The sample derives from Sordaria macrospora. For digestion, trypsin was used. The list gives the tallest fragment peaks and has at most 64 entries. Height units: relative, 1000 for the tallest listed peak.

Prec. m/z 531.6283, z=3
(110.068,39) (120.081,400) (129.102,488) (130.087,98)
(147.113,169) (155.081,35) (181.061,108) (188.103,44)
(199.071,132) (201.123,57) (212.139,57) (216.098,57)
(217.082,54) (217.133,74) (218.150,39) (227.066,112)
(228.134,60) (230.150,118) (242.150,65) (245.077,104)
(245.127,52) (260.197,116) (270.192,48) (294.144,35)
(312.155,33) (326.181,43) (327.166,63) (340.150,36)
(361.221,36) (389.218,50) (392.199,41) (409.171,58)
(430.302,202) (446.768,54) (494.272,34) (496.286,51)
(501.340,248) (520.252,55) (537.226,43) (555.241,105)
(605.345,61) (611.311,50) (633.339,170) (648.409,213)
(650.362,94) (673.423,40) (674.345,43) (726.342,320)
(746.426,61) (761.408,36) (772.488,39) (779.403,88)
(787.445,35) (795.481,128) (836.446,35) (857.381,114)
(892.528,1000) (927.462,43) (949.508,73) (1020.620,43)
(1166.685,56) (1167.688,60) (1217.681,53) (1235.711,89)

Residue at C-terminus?
Lysine, symbol K.

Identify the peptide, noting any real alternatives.
EDLNTKPFFAGLIK, 99%

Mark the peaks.
147.113,y1
260.197,y2
430.302,y4
501.340,y5
648.409,y6
795.481,y7
892.528,y8
446.768,y8^2
1020.620,y9
1235.711,y11
245.077,b2
129.102,y1-H2O
130.087,y1-NH3
227.066,b2-H2O
340.150,b3-H2O
555.241,b5-H2O
927.462,b8-H2O
217.082,a2
188.103,internal-NT-CO
212.139,internal-TK-H2O
216.098,internal-NT
217.133,internal-PF-CO
228.134,internal-LN
230.150,internal-TK
242.150,internal-AGL
245.127,internal-PF
389.218,internal-FAGL
392.199,internal-PFF
520.252,internal-PFFAG
633.339,internal-PFFAGL
120.081,imm. F

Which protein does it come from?
Nucleoside diphosphate kinase (SMACR_04392, A0A8S8ZKY4), residues 179 to 192.

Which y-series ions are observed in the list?
y1, y2, y4, y5, y6, y7, y8, y9 and y11.

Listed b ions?
b2.

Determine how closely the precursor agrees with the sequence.
Theory gives m/z 531.6276; the error is then +1.3 ppm.